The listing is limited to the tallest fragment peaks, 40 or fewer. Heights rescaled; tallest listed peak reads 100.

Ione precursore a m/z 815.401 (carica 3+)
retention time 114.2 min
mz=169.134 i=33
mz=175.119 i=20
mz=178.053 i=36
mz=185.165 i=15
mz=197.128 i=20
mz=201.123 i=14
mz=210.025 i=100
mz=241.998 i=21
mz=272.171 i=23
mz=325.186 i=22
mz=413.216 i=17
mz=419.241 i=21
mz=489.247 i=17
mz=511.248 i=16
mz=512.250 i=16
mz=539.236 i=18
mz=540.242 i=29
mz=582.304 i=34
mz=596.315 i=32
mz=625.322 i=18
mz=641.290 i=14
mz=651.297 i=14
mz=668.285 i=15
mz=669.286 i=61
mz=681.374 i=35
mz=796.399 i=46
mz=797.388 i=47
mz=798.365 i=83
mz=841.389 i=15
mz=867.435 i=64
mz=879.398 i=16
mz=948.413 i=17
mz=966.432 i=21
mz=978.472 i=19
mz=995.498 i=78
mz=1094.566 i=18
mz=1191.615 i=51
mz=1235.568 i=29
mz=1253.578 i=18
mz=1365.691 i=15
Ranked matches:
* LDDGHLNNSLSSPVQADVYFPR (very high, 99%)
Explained intensity: 57%
Bond coverage: 13 of 21
From protein: Galectin-related protein (LGALSL, Q3ZCW2)
Order not shown by the fragments: L1-N8
Marked peaks: 995.498 (y8); 867.435 (y7); 1191.615 (y10); 796.399 (y6); 681.374 (y5); 582.304 (y4); 169.134 (int PV-CO); 596.315 (y10^2+); 1235.568 (b12-H2O); 272.171 (y2); 325.186 (int PVQ); 419.241 (y3); 966.432 (b9); 175.119 (y1); 197.128 (int PV); 978.472 (y8-NH3); 1094.566 (y9); 1253.578 (b12); 489.247 (y8-H2O^2+); 948.413 (b9-H2O); 879.398 (b8); 511.248 (int PVQAD); 1365.691 (y12); 201.123 (a2)

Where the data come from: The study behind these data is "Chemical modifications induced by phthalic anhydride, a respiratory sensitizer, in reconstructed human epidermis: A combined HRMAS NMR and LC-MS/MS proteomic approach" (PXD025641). Origin (species): Homo sapiens. The sample: material: reconstructed human epidermis. The proteins had been digested by trypsin. The spectra were recorded on Q Exactive HF.